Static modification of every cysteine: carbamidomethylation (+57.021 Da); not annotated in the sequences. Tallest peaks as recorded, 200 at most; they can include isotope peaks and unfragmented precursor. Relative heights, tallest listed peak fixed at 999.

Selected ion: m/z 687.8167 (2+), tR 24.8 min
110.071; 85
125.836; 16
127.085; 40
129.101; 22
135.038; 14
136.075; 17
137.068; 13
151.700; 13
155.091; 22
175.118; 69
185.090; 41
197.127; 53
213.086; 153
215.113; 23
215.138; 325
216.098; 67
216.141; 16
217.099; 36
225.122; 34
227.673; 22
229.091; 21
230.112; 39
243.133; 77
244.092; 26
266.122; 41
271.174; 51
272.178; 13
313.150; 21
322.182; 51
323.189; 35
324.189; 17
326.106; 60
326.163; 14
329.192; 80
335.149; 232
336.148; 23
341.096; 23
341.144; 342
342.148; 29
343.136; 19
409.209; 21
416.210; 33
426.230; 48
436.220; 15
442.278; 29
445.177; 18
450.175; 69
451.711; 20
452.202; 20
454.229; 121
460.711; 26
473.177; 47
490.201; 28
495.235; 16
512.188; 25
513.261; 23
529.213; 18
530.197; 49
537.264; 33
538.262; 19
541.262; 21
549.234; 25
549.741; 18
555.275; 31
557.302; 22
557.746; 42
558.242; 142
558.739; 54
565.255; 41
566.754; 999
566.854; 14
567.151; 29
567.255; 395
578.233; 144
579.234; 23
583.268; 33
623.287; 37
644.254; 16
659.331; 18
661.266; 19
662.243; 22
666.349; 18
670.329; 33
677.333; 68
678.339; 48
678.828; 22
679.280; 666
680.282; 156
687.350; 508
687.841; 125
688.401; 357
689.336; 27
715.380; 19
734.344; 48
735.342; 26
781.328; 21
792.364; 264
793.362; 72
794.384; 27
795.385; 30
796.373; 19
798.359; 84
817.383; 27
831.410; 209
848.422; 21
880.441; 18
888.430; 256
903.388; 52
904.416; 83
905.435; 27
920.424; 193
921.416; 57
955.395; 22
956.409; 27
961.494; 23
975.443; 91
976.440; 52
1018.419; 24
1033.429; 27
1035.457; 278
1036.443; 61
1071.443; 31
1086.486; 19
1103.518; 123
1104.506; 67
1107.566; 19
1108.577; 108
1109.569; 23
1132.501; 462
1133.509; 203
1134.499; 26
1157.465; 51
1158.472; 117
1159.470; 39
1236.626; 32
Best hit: ELPDQITQDCR
Probability: 0.99
Alternatives: none close
PTMs: only the fixed ones
Monoisotopic mass: 1373.6245 Da
Intensity explained: 56%
Cleavages seen: 9 of 10
Observed mass: 1373.619 Da
Stretches of unproven order: E1-L2
Fragment assignments:
175.12,y1
335.15,y2
450.18,y3
578.23,y4
679.28,y5
792.36,y6
920.42,y7
460.71,y7++
1035.46,y8
1132.50,y9
566.75,y9++
243.13,b2
583.27,b5
661.27,y5-H2O
903.39,y7-NH3
451.71,y7-H2O++
452.20,y7-NH3++
1018.42,y8-NH3
557.75,y9-H2O++
558.24,y9-NH3++
225.12,b2-H2O
565.26,b5-H2O
215.14,a2
555.28,a5
185.09,internal PD-CO
213.09,internal PD
216.10,internal DQ-CO
230.11,internal TQ
244.09,internal DQ
341.14,internal PDQ
454.23,internal LPDQ
216.14,a2 M+1
342.15,internal PDQ M+1
558.74,y9-NH3++ M+1
567.26,y9++ M+1
579.23,y4 M+1
680.28,y5 M+1
793.36,y6 M+1
1133.51,y9 M+1

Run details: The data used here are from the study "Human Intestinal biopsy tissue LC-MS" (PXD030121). Sampled organism(s): Homo sapiens. Sample details: material: colon biopsy tissue; clinical group: severe ulcerative colitis; treatment: none (no infliximab history). The peptides result from digestion with trypsin. Precursors were fragmented using HCD; instrument: Orbitrap Exploris 480.